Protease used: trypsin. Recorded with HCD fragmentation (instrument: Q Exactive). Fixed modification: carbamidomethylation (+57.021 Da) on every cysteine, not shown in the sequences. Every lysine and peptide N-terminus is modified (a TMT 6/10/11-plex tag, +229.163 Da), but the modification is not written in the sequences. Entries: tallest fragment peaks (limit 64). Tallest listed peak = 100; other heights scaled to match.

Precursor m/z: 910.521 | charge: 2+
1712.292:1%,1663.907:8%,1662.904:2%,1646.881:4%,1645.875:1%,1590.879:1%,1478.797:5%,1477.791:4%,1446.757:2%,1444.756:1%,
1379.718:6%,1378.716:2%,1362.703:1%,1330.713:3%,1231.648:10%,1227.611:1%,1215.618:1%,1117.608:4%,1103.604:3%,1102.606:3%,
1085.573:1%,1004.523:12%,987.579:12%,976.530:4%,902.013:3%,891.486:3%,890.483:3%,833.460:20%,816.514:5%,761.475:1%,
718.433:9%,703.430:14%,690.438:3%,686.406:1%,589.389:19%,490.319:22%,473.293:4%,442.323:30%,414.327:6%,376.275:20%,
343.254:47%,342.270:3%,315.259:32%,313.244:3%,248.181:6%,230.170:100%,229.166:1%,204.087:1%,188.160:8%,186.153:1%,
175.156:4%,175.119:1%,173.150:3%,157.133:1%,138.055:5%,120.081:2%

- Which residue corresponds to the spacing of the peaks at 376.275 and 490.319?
  The gap equals 114.044 and corresponds to asparagine (N), which has a residue mass of 114.043.

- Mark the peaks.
  230.17 → cleaved tag
343.25 → b1
315.26 → a1
442.32 → b2
490.32 → y2
376.28 → y1
833.46 → b5
589.39 → b3
703.43 → y4
1004.52 → b7
987.58 → y7
1231.65 → b9
718.43 → b4
414.33 → a2
816.51 → y5
1478.80 → y11 iso1
976.53 → a7
473.29 → y2-NH3
1477.79 → y11
1117.61 → b8
1103.60 → y8 iso1
902.01 → prec-NH3(2+)
1102.61 → y8
891.49 → b6 iso1
890.48 → b6
1330.71 → b10
690.44 → a4
1378.72 → y10
120.08 → imm F
1085.57 → y8-NH3
1444.76 → b11
686.41 → y4-NH3

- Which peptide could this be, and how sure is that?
  IVFEDGNINVNK
Confidence: 99%

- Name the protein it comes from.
  Dihydropyrimidinase-related protein 1 (CRMP1, Q14194), residues 452 to 463.

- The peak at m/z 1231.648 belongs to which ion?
  The ion b9 gives the peak at m/z 1231.648; it corresponds to the first 9 residues (IVFEDGNIN), charge 1+.

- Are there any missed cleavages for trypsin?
  The peptide contains none.